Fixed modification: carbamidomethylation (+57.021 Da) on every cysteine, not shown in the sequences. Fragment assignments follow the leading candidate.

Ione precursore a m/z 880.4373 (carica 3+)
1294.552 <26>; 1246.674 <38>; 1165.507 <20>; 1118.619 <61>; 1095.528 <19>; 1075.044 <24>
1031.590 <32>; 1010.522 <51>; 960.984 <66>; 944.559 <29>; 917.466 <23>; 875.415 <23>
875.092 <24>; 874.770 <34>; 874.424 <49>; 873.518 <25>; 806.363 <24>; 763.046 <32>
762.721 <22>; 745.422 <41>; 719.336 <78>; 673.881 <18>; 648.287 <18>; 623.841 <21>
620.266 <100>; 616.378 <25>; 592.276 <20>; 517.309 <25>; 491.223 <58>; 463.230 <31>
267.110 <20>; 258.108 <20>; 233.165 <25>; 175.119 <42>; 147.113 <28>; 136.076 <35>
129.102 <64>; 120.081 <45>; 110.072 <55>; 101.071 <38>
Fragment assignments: 101.071 is Imm-Q | 110.072 is Imm-H | 175.119 is y1 | 258.108 is internal-QE | 267.110 is internal-EH | 463.230 is a4 | 491.223 is b4 | 517.309 is y4 | 592.276 is a5 | 616.378 is y5 | 620.266 is b5 | 623.841 is y11^2 | 719.336 is b6 | 745.422 is y6 | 762.721 is y21^3 | 806.363 is b7 | 873.518 is y7 | 874.424 is precursor-H2O^3 | 874.770 is precursor-NH3^3 | 917.466 is y17^2 | 944.559 is y8 | 960.984 is y18^2 | 1010.522 is y19^2 | 1031.590 is y9 | 1075.044 is y20^2 | 1118.619 is y10 | 1165.507 is b11 | 1246.674 is y11 | 1294.552 is b12
Peptide matches:
1. [-17.0265]-QIEHEVSSSGQEVQSSAKEVTQLR (confidence 99%)
Modified residues: cyclisation to pyroglutamate on the N-terminus
Chemical formula: C109H179N33O43
Calculated mass: 2638.2835 Da
Explained intensity: 77%
Bond coverage: 16 of 23
From protein: Keratin, type I cytoskeletal 9 (KRT9, P35527)
Location: 351-374
Observed mass: 2638.290 Da

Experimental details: The sample derives from Homo sapiens. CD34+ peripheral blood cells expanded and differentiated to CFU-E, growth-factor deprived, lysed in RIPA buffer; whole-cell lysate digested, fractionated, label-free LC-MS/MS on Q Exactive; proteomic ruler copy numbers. Sample details: strain: primary erythroid progenitor (CFU-E) cells; material: whole cell lysate; clinical group: healthy donor; treatment: unstimulated, growth factor deprived; method: label-free LC-MS/MS, Q Exactive. The technique used to fragment the peptides was HCD.